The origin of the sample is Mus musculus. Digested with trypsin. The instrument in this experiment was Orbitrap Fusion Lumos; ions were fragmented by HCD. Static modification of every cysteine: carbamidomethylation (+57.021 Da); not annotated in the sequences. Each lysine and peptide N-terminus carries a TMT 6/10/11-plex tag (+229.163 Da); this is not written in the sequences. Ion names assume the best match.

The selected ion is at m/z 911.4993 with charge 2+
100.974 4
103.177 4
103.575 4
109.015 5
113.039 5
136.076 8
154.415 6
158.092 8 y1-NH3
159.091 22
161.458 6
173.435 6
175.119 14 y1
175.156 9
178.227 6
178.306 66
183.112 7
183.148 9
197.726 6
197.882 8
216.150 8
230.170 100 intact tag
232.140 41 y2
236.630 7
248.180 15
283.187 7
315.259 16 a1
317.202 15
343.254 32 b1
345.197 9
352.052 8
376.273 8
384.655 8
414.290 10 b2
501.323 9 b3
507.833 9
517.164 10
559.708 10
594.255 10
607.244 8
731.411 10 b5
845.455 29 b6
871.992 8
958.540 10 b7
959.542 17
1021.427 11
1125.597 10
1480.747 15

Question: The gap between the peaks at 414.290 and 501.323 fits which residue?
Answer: The gap amounts to 87.033; the matching residue is serine (S) at residue mass 87.032.

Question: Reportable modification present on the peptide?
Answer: The answer is no.

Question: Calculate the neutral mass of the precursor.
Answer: 1820.984 Da, i.e. (m/z − 1.00728) × 2.

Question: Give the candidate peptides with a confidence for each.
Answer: LASTENIIVASFDGR
Est. probability: 99%
Alternatives: -

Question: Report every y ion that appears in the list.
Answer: y1 and y2.

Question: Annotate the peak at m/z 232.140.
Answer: The peak at m/z 232.140 is assigned to y2, which represents the last 2 residues (GR), charge 1+.